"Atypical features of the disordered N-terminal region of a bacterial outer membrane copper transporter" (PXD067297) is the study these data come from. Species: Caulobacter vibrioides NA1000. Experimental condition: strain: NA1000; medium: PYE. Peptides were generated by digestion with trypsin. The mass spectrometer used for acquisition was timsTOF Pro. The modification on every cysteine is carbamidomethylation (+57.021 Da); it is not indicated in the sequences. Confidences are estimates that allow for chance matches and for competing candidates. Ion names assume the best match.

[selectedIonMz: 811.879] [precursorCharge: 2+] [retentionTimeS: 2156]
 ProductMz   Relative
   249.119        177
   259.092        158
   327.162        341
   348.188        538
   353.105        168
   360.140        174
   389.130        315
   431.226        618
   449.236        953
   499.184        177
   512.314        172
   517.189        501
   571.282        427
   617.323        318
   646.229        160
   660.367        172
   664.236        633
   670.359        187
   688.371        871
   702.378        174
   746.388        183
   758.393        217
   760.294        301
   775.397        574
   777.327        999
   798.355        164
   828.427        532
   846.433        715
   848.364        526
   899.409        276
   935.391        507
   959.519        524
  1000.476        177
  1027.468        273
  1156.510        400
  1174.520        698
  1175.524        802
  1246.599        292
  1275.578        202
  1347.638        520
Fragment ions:
664.236	y6+
777.327	y7+
848.364	y8+
935.391	y9+
1174.520	y12+
1275.578	y13+
249.119	b2+
348.188	b3+
449.236	b4+
617.323	b6+
688.371	b7+
775.397	b8+
846.433	b9+
959.519	b10+
1246.599	b13+
1347.638	b14+
259.092	y2-NH3+
360.140	y3-NH3+
646.229	y6-H2O+
760.294	y7-NH3+
1156.510	y12-H2O+
431.226	b4-H2O+
670.359	b7-H2O+
828.427	b9-H2O+
660.367	a7+
389.130	GDDT internal
1175.524	y12+ isotope
Rank 1: TFVTPAASALGDDTQE (0.99)
Chemical formula: C69H107N17O28
Calculated monoisotopic mass: 1621.7471 Da
Explained intensity: 80%
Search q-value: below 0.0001
Source protein: LPS-assembly protein LptD (lptD, A0A0H3CA88)
Location: 512-527
Taxon: Caulobacter vibrioides
Measured neutral mass: 1621.743 Da
Peptide ends: one end was not made by the enzyme